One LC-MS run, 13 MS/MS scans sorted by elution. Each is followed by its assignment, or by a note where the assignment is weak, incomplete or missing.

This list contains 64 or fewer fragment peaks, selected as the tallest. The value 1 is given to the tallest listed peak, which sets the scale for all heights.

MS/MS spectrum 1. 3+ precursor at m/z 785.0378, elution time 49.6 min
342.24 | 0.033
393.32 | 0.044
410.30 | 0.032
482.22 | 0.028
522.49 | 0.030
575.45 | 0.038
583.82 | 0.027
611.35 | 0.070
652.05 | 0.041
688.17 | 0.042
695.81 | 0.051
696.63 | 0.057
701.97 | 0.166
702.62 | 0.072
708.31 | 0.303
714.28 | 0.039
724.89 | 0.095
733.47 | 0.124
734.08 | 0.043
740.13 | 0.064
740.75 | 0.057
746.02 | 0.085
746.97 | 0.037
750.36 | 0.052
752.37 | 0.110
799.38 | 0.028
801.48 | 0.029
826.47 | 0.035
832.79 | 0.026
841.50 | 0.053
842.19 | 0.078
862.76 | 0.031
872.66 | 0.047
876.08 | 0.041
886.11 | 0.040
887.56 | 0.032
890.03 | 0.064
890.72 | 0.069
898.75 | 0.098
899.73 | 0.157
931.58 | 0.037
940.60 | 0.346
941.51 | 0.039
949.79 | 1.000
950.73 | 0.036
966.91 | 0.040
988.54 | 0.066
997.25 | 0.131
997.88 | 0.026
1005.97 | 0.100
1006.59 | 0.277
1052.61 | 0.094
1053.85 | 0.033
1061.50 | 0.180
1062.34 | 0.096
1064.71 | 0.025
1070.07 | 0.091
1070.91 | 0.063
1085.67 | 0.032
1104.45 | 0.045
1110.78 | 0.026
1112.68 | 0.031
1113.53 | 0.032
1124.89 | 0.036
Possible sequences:
* VNQLTDTDYHTTSQHPETHK as its M+1 isotope (confidence 0.98)
Assigned peaks: b3 = 342.24, y5 = 611.35, y11^2+ = 652.05, y12^2+ = 733.47, y19-H2O^3+ or y19-NH3^3+ = 746.02, y14^2+ = 841.50, y15^2+ = 898.75, y16-H2O^2+ = 940.60, y16^2+ = 949.79, y17^2+ = 1005.97, y18^2+ = 1070.07

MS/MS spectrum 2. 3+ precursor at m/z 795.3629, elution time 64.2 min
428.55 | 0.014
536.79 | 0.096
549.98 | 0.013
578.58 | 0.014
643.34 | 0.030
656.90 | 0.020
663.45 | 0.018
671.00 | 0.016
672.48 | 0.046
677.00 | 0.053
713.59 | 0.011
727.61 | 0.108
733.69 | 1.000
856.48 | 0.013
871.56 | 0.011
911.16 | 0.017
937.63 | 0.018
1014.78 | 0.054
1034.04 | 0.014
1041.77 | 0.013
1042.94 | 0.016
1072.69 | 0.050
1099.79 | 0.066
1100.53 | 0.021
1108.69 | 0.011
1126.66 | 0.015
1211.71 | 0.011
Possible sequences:
* GEP(ox)GPGGRP(ox)GFP(ox)GTP(ox)GMQGPQGER (confidence 0.25)
* GEP(ox)GP(ox)GGRPGFP(ox)GTP(ox)GMQGPQGER (confidence 0.10)
Assigned peaks (top candidate): y10^2+ = 536.79, y6 = 643.34, y13^2+ = 672.48, y20^3+ = 677.00, y22-H2O^3+ = 727.61, y22^3+ = 733.69, y20^2+ = 1014.78, y10 = 1072.69, y22^2+ = 1099.79, b13 = 1211.71

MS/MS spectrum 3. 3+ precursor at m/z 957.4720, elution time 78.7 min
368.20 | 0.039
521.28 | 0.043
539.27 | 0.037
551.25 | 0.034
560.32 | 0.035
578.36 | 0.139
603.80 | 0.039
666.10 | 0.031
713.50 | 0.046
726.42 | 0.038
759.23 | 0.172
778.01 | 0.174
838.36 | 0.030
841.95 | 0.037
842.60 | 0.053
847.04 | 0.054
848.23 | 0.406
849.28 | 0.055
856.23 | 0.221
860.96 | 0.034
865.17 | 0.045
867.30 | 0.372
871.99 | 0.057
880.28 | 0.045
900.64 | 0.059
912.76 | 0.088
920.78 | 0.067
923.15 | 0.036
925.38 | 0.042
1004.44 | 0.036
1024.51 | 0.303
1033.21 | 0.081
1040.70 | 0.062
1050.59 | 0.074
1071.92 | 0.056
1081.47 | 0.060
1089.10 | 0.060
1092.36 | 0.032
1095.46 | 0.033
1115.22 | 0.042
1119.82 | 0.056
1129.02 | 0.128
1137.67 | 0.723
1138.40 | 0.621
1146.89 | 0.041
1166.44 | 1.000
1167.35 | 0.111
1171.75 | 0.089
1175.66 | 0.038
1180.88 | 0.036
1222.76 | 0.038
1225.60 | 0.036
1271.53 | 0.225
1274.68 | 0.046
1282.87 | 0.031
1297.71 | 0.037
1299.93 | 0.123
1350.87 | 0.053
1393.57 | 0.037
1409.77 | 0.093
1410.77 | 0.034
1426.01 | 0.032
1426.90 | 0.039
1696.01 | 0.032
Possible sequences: unassigned

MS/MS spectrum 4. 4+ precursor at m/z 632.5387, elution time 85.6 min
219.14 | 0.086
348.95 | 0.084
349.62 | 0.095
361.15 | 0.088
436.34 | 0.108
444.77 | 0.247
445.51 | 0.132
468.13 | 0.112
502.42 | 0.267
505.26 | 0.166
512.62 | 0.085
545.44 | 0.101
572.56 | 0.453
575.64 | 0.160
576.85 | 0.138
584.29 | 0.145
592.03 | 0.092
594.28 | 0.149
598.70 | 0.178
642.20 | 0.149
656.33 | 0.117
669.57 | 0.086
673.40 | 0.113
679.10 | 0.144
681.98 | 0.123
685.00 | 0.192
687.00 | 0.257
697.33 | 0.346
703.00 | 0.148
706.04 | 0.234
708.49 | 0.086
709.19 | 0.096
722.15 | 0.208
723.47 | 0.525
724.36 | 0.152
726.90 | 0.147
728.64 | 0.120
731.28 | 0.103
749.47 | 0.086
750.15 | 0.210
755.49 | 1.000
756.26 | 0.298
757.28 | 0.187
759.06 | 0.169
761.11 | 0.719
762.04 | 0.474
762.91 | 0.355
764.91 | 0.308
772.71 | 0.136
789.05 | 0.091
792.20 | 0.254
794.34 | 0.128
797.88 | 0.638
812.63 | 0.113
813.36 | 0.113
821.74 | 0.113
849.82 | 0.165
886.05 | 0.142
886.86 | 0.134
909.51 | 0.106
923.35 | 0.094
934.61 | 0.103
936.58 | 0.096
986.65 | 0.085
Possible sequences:
* M(ox)VNN(deam)GHSFNVEYDDSQDKAVLK (confidence 0.70)
* M(ox)VNNGHSFN(deam)VEYDDSQDKAVLK (confidence 0.15)
* M(ox)VN(deam)NGHSFNVEYDDSQDKAVLK (confidence 0.05)
Assigned peaks (top candidate): a2 = 219.14, b3 = 361.15, y6 = 673.40, y12^2+ = 706.04, y13^2+ = 755.49, y20^3+ = 761.11, y14^2+ = 812.63, y15^2+ = 886.05

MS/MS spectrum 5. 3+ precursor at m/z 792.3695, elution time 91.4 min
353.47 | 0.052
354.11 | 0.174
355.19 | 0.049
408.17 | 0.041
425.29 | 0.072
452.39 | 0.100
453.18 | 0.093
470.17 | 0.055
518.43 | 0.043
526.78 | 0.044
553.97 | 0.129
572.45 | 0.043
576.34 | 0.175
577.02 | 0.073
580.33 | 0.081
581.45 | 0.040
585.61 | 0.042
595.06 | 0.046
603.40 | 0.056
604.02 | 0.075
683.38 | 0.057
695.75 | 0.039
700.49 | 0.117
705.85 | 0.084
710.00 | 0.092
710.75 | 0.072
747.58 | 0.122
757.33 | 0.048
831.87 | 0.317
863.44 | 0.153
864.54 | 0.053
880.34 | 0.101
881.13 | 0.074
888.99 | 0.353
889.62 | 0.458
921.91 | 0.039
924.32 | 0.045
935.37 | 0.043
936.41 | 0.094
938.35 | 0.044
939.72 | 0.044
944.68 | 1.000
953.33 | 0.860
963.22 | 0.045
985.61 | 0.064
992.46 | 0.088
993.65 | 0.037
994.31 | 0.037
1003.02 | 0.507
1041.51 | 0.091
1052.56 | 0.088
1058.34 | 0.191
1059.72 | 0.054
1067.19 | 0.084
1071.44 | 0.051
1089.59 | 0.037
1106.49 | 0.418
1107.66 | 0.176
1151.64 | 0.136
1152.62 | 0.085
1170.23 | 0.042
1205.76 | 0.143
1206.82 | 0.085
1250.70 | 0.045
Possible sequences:
* QNQVQDNEN(deam)VVNEYSSHLEK (confidence 0.45)
* QNQVQDN(deam)ENVVNEYSSHLEK (confidence 0.25)
* QNQVQDNENVVN(deam)EYSSHLEK (confidence 0.15)
* QNQVQDNENVVNEYSSHLEK as its M+1 isotope (confidence 0.10)
Assigned peaks (top candidate): b3-NH3 = 354.11, b3-NH3 13C = 355.19, b4 = 470.17, y9^2+ = 553.97, b5-H2O = 580.33, b5-H2O 13C = 581.45, y10^2+ = 603.40, y6 = 700.49, y14^2+ = 831.87, y7 = 863.44, y7 13C = 864.54, y15^2+ = 889.62, b8-H2O = 938.35, y16^2+ = 953.33, y8 = 992.46, y8 13C = 993.65, y17^2+ = 1003.02, b18-H2O^2+ = 1041.51, y18^2+ = 1067.19, b9 = 1071.44, y9-NH3 = 1089.59, y9 = 1106.49, y9 13C = 1107.66

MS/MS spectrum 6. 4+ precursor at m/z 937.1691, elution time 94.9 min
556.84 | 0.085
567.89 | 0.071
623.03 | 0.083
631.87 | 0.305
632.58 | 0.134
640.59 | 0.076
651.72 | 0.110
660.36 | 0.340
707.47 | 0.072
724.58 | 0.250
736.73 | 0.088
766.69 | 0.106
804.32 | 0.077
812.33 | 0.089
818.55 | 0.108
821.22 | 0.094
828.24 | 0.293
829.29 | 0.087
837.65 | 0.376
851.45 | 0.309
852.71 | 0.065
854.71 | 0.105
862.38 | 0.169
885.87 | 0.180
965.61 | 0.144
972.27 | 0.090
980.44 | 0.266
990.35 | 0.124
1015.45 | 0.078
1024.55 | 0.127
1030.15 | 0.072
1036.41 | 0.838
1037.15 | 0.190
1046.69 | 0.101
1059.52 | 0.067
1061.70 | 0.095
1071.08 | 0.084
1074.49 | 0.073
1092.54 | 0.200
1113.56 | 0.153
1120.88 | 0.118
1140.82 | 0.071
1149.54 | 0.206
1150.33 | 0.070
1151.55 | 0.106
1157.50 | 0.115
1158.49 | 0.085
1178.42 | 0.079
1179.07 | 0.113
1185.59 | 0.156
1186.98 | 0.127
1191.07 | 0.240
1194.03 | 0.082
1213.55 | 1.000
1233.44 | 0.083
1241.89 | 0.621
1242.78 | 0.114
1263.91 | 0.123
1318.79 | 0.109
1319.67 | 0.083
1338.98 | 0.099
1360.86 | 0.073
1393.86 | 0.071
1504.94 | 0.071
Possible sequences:
* ADDKVQPGEQC(cam)MYILHAN(deam)PEQGPGQEDSNC(cam)VTR as its M+1 isotope (confidence 0.65)
* ADDKVQ(deam)PGEQC(cam)MYILHANPEQGPGQEDSNC(cam)VTR as its M+1 isotope (confidence 0.15)
* ADDKVQPGEQ(deam)C(cam)MYILHANPEQGPGQEDSNC(cam)VTR as its M+1 isotope (confidence 0.05)
Assigned peaks (top candidate): y11^2+ = 631.87, y12^2+ = 660.36, y13^2+ = 724.58, b14^2+ = 818.55, y15^2+ = 837.65, y7 = 851.45, b26^3+ = 965.61, y8 = 980.44, y27^3+ = 1030.15, b18^2+ = 1036.41, b29^3+ = 1071.08, b20^2+ = 1149.54, b31^3+ = 1157.50, y31^3+ = 1186.98, b32^3+ = 1191.07, y21^2+ = 1194.03, b21^2+ = 1213.55, b22^2+ = 1241.89, y23^2+ = 1338.98

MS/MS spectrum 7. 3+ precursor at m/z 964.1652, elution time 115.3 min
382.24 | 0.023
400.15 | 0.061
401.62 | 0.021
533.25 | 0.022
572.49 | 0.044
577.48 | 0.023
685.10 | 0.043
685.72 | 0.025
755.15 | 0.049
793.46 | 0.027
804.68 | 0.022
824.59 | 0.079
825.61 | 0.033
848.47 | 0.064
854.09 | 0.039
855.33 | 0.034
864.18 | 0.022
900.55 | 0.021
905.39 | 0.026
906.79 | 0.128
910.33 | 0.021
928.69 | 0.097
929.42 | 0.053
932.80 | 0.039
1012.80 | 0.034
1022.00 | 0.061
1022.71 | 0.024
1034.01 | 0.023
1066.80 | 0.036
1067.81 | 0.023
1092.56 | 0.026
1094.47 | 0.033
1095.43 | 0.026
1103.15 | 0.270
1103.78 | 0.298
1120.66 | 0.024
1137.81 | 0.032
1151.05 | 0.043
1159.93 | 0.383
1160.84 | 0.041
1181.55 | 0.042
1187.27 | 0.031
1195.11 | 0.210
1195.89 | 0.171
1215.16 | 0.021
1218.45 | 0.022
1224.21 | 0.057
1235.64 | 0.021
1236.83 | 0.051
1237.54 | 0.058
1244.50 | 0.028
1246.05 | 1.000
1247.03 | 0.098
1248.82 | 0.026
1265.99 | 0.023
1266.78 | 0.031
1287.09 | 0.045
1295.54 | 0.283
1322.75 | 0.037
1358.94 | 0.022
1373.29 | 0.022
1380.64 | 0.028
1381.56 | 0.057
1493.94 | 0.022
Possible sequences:
* GDKVTALYEGFTVQNEANKYQLSVSK as its M+1 isotope (confidence 0.70)
* GDKVTALYEGFTVQN(deam)EANKYQLSVSK (confidence 0.15)
* GDKVTALYEGFTVQ(deam)NEANKYQLSVSK (confidence 0.10)
Assigned peaks (top candidate): b4-H2O = 382.24, b4 = 400.15, y5 = 533.25, y14^2+ = 804.68, b8 = 848.47, y24^3+ = 906.79, y16^2+ = 928.69, y19^2+ = 1103.15, y20^2+ = 1159.93, b11 = 1181.55, y21^2+ = 1195.11, b22^2+ = 1235.64, y22^2+ = 1246.05, y11 = 1266.78, y23^2+ = 1295.54, y12 = 1380.64, b13 = 1381.56

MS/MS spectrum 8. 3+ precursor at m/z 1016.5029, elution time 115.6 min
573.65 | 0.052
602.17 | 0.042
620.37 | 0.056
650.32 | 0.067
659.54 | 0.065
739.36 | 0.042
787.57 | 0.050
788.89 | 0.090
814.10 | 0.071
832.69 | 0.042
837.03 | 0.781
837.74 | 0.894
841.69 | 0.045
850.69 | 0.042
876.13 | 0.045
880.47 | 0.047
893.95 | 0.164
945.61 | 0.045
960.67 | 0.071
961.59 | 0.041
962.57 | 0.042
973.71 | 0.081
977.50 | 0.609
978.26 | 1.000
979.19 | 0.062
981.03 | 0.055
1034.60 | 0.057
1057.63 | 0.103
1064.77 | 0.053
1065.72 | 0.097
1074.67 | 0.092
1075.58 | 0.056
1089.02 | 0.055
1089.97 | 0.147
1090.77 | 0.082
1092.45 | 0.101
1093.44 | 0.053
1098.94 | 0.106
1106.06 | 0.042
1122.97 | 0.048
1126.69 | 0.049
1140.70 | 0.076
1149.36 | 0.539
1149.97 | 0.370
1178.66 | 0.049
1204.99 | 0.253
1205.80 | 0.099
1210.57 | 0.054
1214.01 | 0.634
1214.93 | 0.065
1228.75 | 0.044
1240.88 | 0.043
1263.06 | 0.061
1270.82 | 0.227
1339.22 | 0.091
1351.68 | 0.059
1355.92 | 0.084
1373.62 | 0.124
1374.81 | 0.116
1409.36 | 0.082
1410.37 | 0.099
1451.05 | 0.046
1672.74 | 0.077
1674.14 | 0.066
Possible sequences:
* EVDYLETQNPALPC(cam)VEVDEKVTGGPGTK as its M+2 isotope (confidence 0.85)
Assigned peaks: b5-H2O = 602.17, b5 = 620.37, y16^2+ = 837.03, y17^2+ = 893.95, y10 = 973.71, y19^2+ = 977.50, b8 = 978.26, b8 13C = 979.19, y20^2+ = 1034.60, y21-NH3^2+ or y21-H2O^2+ = 1089.97, b9 = 1092.45, b9 13C = 1093.44, y21^2+ = 1098.94, y22^2+ = 1149.36, y23-H2O^2+ or y23-NH3^2+ = 1204.99, y23^2+ = 1214.01, y25^2+ = 1351.68, b12 = 1373.62, b12 13C = 1374.81, y26^2+ = 1409.36, y16 = 1672.74

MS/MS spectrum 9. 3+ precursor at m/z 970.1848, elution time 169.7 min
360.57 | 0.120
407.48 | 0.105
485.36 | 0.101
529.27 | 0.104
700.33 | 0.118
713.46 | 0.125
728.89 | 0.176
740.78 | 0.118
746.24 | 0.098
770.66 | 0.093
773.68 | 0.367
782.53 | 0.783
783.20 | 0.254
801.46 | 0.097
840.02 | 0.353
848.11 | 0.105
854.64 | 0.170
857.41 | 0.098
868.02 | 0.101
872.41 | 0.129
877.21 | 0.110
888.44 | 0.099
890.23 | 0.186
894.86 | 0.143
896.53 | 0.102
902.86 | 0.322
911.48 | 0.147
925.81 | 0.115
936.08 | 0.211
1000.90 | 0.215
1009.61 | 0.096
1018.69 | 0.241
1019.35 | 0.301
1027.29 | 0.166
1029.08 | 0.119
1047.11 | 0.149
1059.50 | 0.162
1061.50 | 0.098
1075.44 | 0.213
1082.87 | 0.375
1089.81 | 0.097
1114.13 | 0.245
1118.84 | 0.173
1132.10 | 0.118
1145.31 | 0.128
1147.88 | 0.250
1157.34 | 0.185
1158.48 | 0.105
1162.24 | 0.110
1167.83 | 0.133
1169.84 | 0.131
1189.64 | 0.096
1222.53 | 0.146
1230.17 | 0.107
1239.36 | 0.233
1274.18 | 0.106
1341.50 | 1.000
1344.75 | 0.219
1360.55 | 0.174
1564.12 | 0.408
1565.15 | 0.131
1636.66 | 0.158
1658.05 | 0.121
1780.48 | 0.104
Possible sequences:
* IIGFGSALLEEVDPNPANFVGAGIIHTR as its M+1 isotope (confidence 0.20)
* IIGFGSALLEEVDPNPAN(deam)FVGAGIIHTR (confidence 0.15)
* IIGFGSALLEEVDPN(deam)PANFVGAGIIHTR (confidence 0.15)
Assigned peaks (top candidate): y15-H2O^2+ = 773.68, y15^2+ = 782.53, y16^2+ = 840.02, b9 = 872.41, y26^3+ = 894.86, y19^2+ = 1018.69, y20^2+ = 1075.44, y24^2+ or b25-H2O^2+ = 1239.36, y26^2+ = 1341.50, b13 = 1344.75, y15 = 1564.12, y15 13C = 1565.15

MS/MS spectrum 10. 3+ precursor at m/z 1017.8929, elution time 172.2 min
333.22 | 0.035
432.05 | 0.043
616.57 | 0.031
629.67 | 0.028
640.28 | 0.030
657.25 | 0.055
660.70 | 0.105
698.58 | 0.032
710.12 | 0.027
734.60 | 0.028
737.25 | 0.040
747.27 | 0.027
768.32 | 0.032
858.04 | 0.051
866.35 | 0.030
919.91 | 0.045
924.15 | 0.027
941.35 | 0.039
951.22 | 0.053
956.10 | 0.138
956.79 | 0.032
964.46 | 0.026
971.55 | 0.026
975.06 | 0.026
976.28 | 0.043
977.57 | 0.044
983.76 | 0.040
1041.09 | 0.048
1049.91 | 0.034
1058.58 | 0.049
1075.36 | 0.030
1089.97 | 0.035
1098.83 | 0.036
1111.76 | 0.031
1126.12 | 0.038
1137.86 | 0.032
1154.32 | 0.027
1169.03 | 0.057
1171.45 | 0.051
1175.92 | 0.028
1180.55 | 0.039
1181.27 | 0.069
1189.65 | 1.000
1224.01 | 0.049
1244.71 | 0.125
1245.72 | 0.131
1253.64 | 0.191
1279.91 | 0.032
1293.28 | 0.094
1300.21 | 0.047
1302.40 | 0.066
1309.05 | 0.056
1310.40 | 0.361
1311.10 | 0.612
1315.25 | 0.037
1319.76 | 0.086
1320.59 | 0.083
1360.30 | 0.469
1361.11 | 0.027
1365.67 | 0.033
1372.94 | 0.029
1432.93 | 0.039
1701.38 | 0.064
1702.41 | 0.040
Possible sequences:
* NAFVNQPTVELHPN(deam)GLPPSYTIILLFR (confidence 0.70)
Assigned peaks: b3 = 333.22, b4 = 432.05, b6-NH3 = 657.25, y11^2+ = 660.70, b9 = 971.55, y18^2+ = 1041.09, y21^2+ = 1189.65, y22-H2O^2+ = 1244.71, y22^2+ = 1253.64, y23^2+ = 1311.10, y11 = 1319.76, y11 13C = 1320.59, y24^2+ = 1360.30, b25^2+ = 1365.67, y12 = 1432.93

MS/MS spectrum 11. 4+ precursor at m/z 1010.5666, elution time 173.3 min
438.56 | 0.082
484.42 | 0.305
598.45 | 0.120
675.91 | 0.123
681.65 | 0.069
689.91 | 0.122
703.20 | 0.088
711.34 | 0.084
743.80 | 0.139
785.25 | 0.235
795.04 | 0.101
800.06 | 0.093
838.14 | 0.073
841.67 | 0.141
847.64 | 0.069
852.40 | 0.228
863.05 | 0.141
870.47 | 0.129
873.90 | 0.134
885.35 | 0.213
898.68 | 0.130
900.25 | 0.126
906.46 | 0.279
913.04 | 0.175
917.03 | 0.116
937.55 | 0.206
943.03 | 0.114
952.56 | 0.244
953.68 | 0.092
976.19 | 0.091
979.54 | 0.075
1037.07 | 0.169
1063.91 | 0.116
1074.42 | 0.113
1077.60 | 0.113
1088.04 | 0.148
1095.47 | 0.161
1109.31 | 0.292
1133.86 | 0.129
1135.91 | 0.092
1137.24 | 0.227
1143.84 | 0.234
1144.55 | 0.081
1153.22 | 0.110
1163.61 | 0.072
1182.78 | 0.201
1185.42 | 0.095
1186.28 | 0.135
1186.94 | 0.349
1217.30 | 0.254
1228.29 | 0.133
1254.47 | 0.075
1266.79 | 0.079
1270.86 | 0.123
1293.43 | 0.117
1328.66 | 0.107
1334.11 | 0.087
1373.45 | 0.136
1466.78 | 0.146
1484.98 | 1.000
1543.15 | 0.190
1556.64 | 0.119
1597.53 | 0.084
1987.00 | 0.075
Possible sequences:
* LRVDPVNFKLLSHSLLVTLASHLPSDFTPAVHASLDK as its M+1 isotope (confidence 0.85)
Assigned peaks: b4 = 484.42, y20^3+ = 703.20, b23^3+ = 852.40, b16^2+ = 917.03, y9 = 937.55, b20^2+ = 1109.31, b21-H2O^2+ = 1143.84, b10 = 1182.78, y25^2+ = 1328.66, y14-H2O = 1466.78, y14 = 1484.98

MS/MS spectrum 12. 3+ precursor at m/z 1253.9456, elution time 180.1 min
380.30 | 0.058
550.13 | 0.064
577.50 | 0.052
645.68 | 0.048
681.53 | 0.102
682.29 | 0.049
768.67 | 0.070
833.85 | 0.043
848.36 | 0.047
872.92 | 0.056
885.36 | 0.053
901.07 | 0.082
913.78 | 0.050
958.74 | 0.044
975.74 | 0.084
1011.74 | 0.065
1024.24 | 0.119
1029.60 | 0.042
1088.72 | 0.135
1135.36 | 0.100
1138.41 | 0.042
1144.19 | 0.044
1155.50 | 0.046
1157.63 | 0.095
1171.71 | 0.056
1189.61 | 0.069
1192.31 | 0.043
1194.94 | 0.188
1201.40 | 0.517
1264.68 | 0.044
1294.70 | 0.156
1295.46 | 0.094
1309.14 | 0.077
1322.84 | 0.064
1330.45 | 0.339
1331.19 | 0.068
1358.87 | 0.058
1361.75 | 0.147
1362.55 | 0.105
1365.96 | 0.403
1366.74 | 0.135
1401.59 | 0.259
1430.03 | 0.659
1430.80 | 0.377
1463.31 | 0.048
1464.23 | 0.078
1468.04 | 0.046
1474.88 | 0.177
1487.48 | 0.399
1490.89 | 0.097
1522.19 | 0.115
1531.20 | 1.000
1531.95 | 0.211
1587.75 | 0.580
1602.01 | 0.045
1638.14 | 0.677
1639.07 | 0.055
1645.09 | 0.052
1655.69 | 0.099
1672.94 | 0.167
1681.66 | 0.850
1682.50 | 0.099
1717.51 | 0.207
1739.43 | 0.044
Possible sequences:
* TGPAASTLSDGAAAEALVESSEVAVIGFFKDMESDSAK as its M+1 isotope (confidence 0.99)
Assigned peaks: b5-H2O = 380.30, y12^2+ or b8-H2O = 681.53, y19^2+ = 1024.24, b12 = 1029.60, y20^2+ = 1088.72, y21^2+ = 1138.41, y10 = 1157.63, b14 = 1171.71, y22^2+ or y36-H2O^3+ = 1194.94, y36^3+ = 1201.40, y24^2+ = 1294.70, y25^2+ = 1330.45, y12 = 1361.75, y26^2+ = 1365.96, y27^2+ = 1401.59, y28^2+ = 1430.03, y13 = 1474.88, y29^2+ = 1487.48, y30-NH3^2+ or y30-H2O^2+ = 1522.19, y30^2+ = 1531.20, y31^2+ = 1587.75, y32^2+ = 1638.14, y33^2+ = 1681.66

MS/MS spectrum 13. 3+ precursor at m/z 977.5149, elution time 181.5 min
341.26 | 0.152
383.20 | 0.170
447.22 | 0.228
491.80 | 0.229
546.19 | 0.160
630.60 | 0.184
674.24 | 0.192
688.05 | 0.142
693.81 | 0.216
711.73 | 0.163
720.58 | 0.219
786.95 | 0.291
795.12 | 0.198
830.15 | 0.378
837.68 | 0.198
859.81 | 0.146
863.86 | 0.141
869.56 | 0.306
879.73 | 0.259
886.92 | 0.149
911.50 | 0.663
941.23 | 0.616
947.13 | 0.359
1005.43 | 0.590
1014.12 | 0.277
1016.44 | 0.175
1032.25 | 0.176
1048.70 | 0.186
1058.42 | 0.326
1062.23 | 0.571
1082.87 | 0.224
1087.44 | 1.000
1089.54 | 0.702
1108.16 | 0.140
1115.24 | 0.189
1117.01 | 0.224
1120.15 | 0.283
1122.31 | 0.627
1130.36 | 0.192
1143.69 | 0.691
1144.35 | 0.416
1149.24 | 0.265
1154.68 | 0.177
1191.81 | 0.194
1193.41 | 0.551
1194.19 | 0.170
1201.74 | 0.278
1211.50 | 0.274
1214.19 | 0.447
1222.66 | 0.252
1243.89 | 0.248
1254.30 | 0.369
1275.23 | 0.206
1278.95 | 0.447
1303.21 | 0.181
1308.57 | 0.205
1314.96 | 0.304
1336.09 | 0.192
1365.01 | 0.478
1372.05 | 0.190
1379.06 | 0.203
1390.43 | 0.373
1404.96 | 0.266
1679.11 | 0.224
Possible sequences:
* LSDQTVLFQGAGEAALGIAHLIVMAM(ox)EK as its M+1 isotope (confidence 0.35)
* LSDQTVLFQGAGEAALGIAHLIVM(ox)AMEK as its M+1 isotope (confidence 0.20)
Assigned peaks (top candidate): b17^2+ = 830.15, b18^2+ = 886.92, y9 or y21^2+ = 1087.44, b10 = 1089.54, y22^2+ = 1143.69, y23^2+ = 1193.41, y24^2+ = 1243.89, b25^2+ = 1254.30, y26^2+ = 1365.01

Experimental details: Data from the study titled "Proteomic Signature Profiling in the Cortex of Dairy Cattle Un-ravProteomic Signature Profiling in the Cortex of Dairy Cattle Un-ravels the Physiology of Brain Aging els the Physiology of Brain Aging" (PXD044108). Biological source: Bos taurus. Conditions of this sample: material: brain cortex; health: healthy; treatment: aged (16-24 years). Proteolytic enzyme: trypsin. Instrument used: LTQ Orbitrap. Fragmentation used: CID. Fragment masses are of low resolution, good to about 0.5 m/z.